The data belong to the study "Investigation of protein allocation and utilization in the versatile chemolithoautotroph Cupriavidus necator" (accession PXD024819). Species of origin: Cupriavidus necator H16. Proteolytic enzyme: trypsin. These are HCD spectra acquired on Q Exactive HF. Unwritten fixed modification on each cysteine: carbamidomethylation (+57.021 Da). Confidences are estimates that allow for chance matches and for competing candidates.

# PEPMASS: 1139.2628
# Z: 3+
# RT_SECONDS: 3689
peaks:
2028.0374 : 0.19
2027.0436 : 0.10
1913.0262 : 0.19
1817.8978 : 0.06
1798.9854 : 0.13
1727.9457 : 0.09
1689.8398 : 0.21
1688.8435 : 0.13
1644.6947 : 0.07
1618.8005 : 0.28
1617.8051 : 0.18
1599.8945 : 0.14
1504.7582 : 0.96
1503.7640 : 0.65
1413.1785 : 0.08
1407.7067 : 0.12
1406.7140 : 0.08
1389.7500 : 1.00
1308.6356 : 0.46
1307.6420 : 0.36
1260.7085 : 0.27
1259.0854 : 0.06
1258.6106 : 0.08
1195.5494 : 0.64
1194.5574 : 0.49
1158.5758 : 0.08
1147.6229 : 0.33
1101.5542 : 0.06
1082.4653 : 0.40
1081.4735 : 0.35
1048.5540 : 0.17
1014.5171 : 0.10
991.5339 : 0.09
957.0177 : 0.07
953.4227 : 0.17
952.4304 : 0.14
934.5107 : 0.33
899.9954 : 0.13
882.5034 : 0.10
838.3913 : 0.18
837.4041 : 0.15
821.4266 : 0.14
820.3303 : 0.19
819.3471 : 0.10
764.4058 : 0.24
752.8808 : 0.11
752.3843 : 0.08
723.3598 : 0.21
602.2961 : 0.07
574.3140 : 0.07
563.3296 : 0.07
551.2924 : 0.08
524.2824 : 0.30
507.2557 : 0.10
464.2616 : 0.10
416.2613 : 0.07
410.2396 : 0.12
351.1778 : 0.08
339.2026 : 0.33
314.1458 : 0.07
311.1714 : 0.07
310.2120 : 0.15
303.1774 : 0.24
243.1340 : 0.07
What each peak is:
m/z 303.1774: y3
m/z 416.2613: y4
m/z 563.3296: y5
m/z 723.3598: y6
m/z 837.4041: y7
m/z 952.4304: y8
m/z 1081.4735: y9
m/z 1194.5574: y10
m/z 1307.6420: y11
m/z 1406.7140: y12
m/z 1503.7640: y13
m/z 752.3843: y13++
m/z 1617.8051: y14
m/z 1688.8435: y15
m/z 2027.0436: y18
m/z 351.1778: b3
m/z 464.2616: b4
m/z 551.2924: b5
m/z 764.4058: b8
m/z 821.4266: b9
m/z 934.5107: b10
m/z 991.5339: b11
m/z 1048.5540: b12
m/z 1147.6229: b13
m/z 574.3140: b13++
m/z 1260.7085: b14
m/z 1389.7500: b15
m/z 1599.8945: b17
m/z 1727.9457: b18
m/z 1798.9854: b19
m/z 899.9954: b19++
m/z 1913.0262: b20
m/z 957.0177: b20++
m/z 243.1340: internal-LE
m/z 310.2120: internal-PVI
m/z 311.1714: internal-NPV
m/z 314.1458: internal-QAN
m/z 339.2026: internal-PLQ
m/z 410.2396: internal-PLQA
m/z 524.2824: internal-PLQAN
m/z 752.8808: y13++ iso1
m/z 1308.6356: y11 iso1
m/z 1407.7067: y12 iso1
m/z 1504.7582: y13 iso1
m/z 1618.8005: y14 iso1
m/z 1689.8398: y15 iso1
m/z 2028.0374: y18 iso1
Best match: NVHLSGGVGIGGVLEPLQANPVIIEDNCFIGAR - 0.99
PTMs: only the fixed ones
Precursor mass error: -1.5 ppm
Explained intensity: 80%
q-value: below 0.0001
Taxon: Cupriavidus necator